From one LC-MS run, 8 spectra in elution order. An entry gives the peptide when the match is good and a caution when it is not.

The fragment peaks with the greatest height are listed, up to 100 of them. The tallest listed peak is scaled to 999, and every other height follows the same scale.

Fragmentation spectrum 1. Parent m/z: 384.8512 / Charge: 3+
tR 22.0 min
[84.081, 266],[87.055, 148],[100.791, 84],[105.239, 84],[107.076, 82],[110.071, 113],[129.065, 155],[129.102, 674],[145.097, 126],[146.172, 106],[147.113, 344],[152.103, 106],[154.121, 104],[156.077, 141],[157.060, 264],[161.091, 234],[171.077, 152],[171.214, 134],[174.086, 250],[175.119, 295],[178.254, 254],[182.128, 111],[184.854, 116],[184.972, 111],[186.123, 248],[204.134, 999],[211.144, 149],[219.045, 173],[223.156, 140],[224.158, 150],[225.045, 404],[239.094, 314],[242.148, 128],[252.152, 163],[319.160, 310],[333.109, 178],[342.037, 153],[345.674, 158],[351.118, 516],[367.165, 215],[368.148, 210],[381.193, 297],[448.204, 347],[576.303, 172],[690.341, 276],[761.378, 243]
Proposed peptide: NSSTANKEDGK selected as M+2 (prob. 99%)
Modifications: none
Molecular formula: C44H75N15O21
Matched intensity: 46%
Residues whose order the peaks leave open: N1-T4
Identified fragments: 204.134 y2; 129.102 y1-H2O; 448.204 y4; 147.113 y1; 319.160 y3; 381.193 y7++; 690.341 y6; 84.081 imm(K-NH3); 174.086 a2; 186.123 y2-H2O; 761.378 y7; 576.303 y5; 345.674 y6++; 87.055 a1

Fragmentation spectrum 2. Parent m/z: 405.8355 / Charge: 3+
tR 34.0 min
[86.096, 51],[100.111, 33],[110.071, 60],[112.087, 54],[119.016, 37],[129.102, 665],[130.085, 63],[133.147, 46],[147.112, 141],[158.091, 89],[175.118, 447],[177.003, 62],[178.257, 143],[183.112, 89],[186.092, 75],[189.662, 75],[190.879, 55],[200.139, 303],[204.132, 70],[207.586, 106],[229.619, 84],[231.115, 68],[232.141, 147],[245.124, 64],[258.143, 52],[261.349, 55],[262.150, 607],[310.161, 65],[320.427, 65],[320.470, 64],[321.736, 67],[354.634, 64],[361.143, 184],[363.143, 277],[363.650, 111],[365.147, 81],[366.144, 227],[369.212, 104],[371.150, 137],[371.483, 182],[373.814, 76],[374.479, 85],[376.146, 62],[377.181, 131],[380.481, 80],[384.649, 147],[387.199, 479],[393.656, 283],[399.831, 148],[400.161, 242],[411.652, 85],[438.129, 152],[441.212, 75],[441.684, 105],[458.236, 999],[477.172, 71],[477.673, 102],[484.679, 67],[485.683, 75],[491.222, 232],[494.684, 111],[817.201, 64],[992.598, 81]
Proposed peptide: NLSDEKNDSR and a calcium ion in place of two protons (+37.947 Da), position not fixed by the fragments (prob. 90%)
Identified fragments: 262.150 y2; 175.118 y1; 200.139 a2; 393.656 y6++; 363.143 b6++; 400.161 parent-NH3+++; 491.222 y4; 399.831 parent-H2O+++; 384.649 y6-H2O++; 377.181 y3; 494.684 y8++; 477.673 b8++; 158.091 y1-NH3; 411.652 b7-NH3++; 485.683 y8-H2O++; 310.161 y5++; 245.124 y2-NH3; 354.634 b6-NH3++; 112.087 imm(R-NH3); 86.096 imm(L/I)

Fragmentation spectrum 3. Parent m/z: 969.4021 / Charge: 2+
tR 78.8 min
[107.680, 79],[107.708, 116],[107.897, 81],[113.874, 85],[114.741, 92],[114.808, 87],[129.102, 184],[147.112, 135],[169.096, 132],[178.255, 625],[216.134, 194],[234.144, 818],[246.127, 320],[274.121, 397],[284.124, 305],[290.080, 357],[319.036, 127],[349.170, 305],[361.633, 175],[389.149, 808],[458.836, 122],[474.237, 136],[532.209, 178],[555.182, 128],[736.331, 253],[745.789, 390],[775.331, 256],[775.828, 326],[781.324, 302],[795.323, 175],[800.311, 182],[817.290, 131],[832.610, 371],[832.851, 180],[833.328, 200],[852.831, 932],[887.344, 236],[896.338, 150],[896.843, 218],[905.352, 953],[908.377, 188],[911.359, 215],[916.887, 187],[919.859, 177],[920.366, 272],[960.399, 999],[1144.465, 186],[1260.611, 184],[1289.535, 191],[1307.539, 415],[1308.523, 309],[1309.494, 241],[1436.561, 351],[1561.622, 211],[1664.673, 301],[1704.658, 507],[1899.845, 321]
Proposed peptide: VC(pam)DIEYEQLC(pam)NVDSK and a calcium ion in place of two protons (+37.947 Da), position not fixed by the fragments (prob. 40%) or other (prob. 60%)
Identified fragments: 960.399 parent-H2O++; 234.144 y2; 389.149 b3; 1704.658 b13; 1307.539 y10; 274.121 b2; 290.080 int. C[+71.0371]D; 1436.561 y11; 775.828 y12++ 13C; 246.127 a2; 349.170 y3; 1664.673 y13; 920.366 y14++ 13C; 775.331 y12++; 736.331 y6; 911.359 y14-NH3++; 216.134 y2-H2O; 1289.535 y10-H2O; 1144.465 y9; 129.102 y1-H2O; 832.851 y13++; 532.209 int. C[+71.0371]DIE; 919.859 y14++; 147.112 y1

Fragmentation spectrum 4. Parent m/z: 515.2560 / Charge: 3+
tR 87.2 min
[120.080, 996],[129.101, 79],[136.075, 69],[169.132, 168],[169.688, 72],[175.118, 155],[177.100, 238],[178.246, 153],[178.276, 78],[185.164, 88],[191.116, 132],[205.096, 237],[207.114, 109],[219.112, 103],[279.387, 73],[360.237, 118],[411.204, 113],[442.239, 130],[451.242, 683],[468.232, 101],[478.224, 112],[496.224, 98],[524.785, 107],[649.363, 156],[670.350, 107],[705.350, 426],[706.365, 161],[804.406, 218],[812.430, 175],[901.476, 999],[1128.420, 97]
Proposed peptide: unidentified

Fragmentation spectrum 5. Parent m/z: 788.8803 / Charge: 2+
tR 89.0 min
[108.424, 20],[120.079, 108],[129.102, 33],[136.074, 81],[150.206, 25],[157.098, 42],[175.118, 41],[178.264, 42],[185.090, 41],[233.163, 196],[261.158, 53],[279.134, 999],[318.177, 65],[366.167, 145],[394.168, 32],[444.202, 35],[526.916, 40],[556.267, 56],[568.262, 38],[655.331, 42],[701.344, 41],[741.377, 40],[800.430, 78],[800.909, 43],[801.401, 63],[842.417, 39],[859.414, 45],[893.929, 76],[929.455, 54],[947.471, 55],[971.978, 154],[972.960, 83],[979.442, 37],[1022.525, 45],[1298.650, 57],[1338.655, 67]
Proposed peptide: EKDTNIVFYTSPY (prob. 75%) or other (prob. 25%)
Identified fragments: 279.134 y2; 366.167 y3; 120.079 imm(F); 136.074 imm(Y); 800.430 b7; 1298.650 b11; 947.471 b8; 929.455 b8-H2O; 157.098 int. SP-CO; 701.344 b6; 185.090 int. SP

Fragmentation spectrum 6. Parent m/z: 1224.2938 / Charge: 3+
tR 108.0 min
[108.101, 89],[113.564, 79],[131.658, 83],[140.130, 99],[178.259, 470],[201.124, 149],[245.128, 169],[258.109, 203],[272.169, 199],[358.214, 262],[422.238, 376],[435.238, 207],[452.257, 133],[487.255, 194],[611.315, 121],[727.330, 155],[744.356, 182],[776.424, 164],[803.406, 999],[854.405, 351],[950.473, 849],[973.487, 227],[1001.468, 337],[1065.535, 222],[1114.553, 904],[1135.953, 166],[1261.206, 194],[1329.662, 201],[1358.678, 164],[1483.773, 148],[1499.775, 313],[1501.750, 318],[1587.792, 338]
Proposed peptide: SLNHDSTVFIPFIEGEALISPENGDLVQLSNSVK selected as M+1 (prob. 55%) or other (prob. 45%)
Identified fragments: 1114.553 b10; 854.405 b8; 1001.468 b9; 1499.775 y14; 358.214 int. FIP; 258.109 int. GEA; 487.255 int. PFIE; 1358.678 b12; 201.124 b2

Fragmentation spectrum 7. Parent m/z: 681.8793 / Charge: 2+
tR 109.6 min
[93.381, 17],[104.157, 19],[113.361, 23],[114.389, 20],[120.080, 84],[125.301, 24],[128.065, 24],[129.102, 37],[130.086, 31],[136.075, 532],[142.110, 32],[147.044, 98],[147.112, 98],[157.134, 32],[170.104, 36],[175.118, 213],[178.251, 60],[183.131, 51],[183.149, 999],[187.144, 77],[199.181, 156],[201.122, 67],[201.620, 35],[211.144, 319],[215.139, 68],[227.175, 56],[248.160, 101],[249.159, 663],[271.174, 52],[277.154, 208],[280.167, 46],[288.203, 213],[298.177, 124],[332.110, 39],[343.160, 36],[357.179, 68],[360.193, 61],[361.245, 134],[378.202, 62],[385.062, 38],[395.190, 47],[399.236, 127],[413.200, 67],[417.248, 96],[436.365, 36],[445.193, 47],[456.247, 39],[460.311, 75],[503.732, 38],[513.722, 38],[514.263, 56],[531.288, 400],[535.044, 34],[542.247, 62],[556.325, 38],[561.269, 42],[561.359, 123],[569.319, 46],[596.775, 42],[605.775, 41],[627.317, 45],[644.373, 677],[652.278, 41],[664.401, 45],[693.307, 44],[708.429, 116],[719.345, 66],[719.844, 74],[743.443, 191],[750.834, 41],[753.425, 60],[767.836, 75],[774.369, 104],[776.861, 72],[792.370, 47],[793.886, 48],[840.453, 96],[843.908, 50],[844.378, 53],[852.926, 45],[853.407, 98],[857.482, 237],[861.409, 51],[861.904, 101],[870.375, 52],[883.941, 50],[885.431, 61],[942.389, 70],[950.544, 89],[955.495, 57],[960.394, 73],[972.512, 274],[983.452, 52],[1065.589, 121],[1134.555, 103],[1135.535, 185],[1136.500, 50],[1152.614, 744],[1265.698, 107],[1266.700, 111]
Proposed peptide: PISDELFTVLTK (prob. 99%)
Modifications: none
Molecular formula: C63H103N13O20
Error: -0.1 ppm
Matched intensity: 34%
Residues whose order the peaks leave open: none
Identified fragments: 183.149 a2; 1152.614 y10; 211.144 b2; 361.245 y3; 298.177 b3; 561.359 y5; 1065.589 y9; 708.429 y6; 1266.700 y11 13C; 1265.698 y11; 248.160 y2; 147.112 y1; 950.544 y8; 120.080 imm(F); 460.311 y4; 413.200 b4; 542.247 b5; 885.431 b8-H2O; 395.190 b4-H2O; 445.193 int. ISDE; 280.167 b3-H2O; 332.110 int. SDE; 129.102 y1-H2O; 130.086 y1-NH3

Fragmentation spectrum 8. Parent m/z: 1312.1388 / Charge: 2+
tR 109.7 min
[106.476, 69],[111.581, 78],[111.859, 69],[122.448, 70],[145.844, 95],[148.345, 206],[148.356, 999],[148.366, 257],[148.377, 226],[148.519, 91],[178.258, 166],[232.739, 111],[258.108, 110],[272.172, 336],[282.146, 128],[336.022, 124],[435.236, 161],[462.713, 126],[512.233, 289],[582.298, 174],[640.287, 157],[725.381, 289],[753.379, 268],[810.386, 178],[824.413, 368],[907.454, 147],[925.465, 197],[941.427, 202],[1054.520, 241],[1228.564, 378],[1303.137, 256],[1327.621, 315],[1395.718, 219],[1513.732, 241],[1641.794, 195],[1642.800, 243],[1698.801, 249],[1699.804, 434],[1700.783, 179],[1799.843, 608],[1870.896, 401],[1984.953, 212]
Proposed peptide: PPSTEQLATGGASVVC[+71.0371]LMNNFYPR (prob. 90%)
Identified fragments: 1799.843 y16; 1699.804 y15 13C; 1870.896 y17; 1228.564 y9; 824.413 b8; 272.172 y2; 1327.621 y10; 512.233 b5; 725.381 a7; 753.379 b7; 1303.137 parent-H2O++; 1698.801 y15; 1642.800 y14 13C; 1054.520 y8; 1513.732 y12; 1395.718 b15; 941.427 y7; 925.465 b9; 1641.794 y14; 810.386 y6; 582.298 y4; 435.236 y3; 640.287 b6; 907.454 b9-H2O; 282.146 b3; 258.108 int. EQ

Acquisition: Proteolysis was carried out with trypsin. Fragmentation | HCD.